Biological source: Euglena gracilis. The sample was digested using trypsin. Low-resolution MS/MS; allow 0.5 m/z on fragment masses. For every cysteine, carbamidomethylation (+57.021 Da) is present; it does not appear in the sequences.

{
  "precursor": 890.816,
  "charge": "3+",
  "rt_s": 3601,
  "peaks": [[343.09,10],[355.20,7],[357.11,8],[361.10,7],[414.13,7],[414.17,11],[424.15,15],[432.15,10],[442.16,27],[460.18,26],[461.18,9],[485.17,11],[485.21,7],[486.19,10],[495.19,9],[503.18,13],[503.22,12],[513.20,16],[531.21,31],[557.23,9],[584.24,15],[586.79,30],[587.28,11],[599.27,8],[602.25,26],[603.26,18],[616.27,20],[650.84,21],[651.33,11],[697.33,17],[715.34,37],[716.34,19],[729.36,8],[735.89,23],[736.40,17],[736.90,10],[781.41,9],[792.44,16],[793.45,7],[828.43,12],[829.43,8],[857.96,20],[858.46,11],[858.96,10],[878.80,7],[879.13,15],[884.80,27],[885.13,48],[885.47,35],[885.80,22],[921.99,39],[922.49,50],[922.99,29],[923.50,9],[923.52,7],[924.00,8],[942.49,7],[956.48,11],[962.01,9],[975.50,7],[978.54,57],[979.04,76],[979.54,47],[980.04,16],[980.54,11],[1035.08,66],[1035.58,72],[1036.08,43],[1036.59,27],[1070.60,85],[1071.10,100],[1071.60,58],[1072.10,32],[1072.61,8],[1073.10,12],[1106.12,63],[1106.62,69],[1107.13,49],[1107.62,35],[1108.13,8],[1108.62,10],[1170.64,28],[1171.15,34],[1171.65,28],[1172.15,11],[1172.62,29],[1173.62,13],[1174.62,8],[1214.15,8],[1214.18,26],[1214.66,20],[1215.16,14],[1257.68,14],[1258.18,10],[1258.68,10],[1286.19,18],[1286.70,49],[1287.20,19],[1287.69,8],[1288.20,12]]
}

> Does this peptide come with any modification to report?
No modifications to list.

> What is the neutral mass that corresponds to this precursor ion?
Neutral mass = 3 × (m/z − 1.00728) = 2669.426 Da.

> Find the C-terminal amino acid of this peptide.
Lysine (K)

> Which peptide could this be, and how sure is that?
VGSSEAALLQMLGIKPFFYGMAIVK
Assignment confidence: near certain
Other contenders: -

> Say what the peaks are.
781.41 is y7, 1172.62 is y10, 586.79 is y10++, 735.89 is y13++, 792.44 is y14++, 922.49 is y16++, 979.04 is y17++, 1035.58 is y18++, 1071.10 is y19++, 1106.62 is y20++, 1170.64 is y21++, 1214.18 is y22++, 1286.19 is y24++, 460.18 is b5, 531.21 is b6, 602.25 is b7, 715.34 is b8, 828.43 is b9, 956.48 is b10, 442.16 is b5-H2O, 513.20 is b6-H2O, 584.24 is b7-H2O, 697.33 is b8-H2O, 857.96 is y15++ or y24+++, 1257.68 is b13 or y23++, 885.13 is p-H2O+++, 461.18 is b5 M+1, 716.34 is b8 M+1, 829.43 is b9 M+1, 1173.62 is y10 M+1

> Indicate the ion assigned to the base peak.
m/z 1071.10: y19++, the last 19 residues (ALLQMLGIKPFFYGMAIVK), charge 2+.

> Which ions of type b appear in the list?
b5, b6, b7, b8, b9 and b10.

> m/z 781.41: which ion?
The peak at m/z 781.41 comes from y7, that is, the last 7 residues (YGMAIVK), charge 1+.